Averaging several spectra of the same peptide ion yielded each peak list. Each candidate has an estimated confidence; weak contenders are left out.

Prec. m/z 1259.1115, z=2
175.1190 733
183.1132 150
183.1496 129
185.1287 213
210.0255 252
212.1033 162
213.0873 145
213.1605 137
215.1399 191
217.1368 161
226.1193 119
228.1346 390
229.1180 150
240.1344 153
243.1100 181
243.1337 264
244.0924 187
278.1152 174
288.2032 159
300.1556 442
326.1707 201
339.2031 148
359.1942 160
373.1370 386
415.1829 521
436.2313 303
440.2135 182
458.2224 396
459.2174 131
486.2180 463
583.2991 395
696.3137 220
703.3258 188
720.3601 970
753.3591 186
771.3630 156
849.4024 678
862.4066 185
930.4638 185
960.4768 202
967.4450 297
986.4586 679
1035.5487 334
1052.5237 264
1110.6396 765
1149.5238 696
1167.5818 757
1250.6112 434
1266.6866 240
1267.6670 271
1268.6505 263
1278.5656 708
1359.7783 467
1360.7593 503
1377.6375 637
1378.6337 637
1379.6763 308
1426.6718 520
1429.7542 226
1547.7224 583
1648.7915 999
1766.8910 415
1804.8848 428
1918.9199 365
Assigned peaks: 436.2313: y3 +NRF, 583.2991: y4 +F, 720.3601: y5 +H, 849.4024: y6 +E, 986.4586: y7 +H, 1149.5238: y8 +Y, 1278.5656: y9 +E, 1377.6375: y10 +V, 1648.7915: y13 +TGL, 1804.8848: y15 +GV, 1918.9199: y16 +N, 185.1287: b2 +LA, 300.1556: b3 +D, 415.1829: b4 +D, 486.2180: b5 +A, 703.3258: y5-NH3, 696.3137: b7-NH3, 458.2224: a5, 1250.6112: precursor-NH3^2, 213.1605: internal-LV, 228.1346: internal-LN, 229.1180: internal-VE, 373.1370: internal-ADDA, 1378.6337: y10 M+1
Candidates, best first:
1) LADDALNGVTGLVEYHEHFNRF	secure
Chemical formula: C113H165N31O35
Theoretical neutral mass: 2516.2084 Da
Intensity explained: 51%
Cleavages seen: 15 of 21
Species: Escherichia coli
Stretches of unproven order: L1-A2, G8-V9, T10-L12, N20-F22

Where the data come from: Sample: Escherichia coli. For these spectra the fragmentation method was HCD.